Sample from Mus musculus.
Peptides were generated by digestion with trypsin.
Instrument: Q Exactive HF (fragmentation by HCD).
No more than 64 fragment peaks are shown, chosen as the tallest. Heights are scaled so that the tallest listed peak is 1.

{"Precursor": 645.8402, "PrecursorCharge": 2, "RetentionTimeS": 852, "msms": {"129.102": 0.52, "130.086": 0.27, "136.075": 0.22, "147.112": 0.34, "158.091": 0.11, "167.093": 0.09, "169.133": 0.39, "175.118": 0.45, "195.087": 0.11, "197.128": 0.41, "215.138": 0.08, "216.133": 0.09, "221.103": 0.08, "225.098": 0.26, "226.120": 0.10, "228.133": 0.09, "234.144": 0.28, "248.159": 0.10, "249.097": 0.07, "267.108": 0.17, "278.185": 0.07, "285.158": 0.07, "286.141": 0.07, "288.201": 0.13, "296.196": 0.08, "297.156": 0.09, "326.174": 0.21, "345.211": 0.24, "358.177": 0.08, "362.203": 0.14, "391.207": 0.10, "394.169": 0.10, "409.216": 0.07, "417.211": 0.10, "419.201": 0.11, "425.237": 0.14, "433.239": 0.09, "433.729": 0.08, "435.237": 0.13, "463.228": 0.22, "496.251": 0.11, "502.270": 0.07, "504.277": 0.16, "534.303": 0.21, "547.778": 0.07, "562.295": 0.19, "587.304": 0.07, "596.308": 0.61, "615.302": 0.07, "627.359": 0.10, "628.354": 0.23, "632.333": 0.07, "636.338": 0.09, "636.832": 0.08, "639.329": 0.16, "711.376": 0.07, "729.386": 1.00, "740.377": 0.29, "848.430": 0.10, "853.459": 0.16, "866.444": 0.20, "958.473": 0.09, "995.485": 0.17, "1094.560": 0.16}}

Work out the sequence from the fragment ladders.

The precursor is at m/z 645.8402, its charge is 2+, and its neutral mass is 1289.666 Da.

y fragments, read from the C-terminus, starting with one water and one proton (19.018):
y1 147.112: +128.094 = K
y2 234.144: +87.032 = S
y ion 362.203: +128.059 = a gap, perhaps Q, or A + G
y ion 433.239: +71.036 = A
y ion 504.277: +71.038 = A
y ion 632.333: +128.056 = Q
y ion 729.386: +97.053 = P
y ion 866.444: +137.058 = H
y ion 995.485: +129.041 = E
y ion 1094.560: +99.075 = V
What remains between the final y ion and the whole peptide (MH+)? 196.11 = a gap, perhaps P + V

b fragments, read from the N-terminus, starting with one proton (1.007):
b2 197.128: +196.121 = a gap, perhaps P + V
b3 296.196: +99.068 = V
b4 425.237: +129.041 = E
b5 562.295: +137.058 = H

So far the sequence reads <gap 196.121>VEHPQAA<gap 128.059>SK, with masses in place of the unread parts.

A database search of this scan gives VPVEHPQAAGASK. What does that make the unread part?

196.121 Da is VP, whose residues add up to 196.121.
128.059 Da is GA, whose residues add up to 128.059.
Its calculated mass is 1289.673 Da, and the precursor gives 1289.666.

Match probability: 99%
Peak labels: y1-H2O (129.102) | y1-NH3 (130.086) | y1 (147.112) | a2 (169.133) | b2 (197.128) | y2-H2O (216.133) | y2 (234.144) | internal EH-H2O (249.097) | internal EH (267.108) | b3-H2O (278.185) | b3 (296.196) | internal PQA (297.156) | y4 (362.203) | b4 (425.237) | y5 (433.239) | y9++ (433.729) | internal PVEH (463.228) | internal PQAAGA (496.251) | y6 (504.277) | a5 (534.303) | y11++ (547.778) | b5 (562.295) | y12-H2O++ (587.304) | y12++ (596.308) | y7-NH3 (615.302) | y7 (632.333) | prec-H2O++ (636.832) | y8-H2O (711.376) | y8 (729.386) | y9-H2O (848.430) | y9 (866.444) | y10 (995.485) | y11 (1094.560)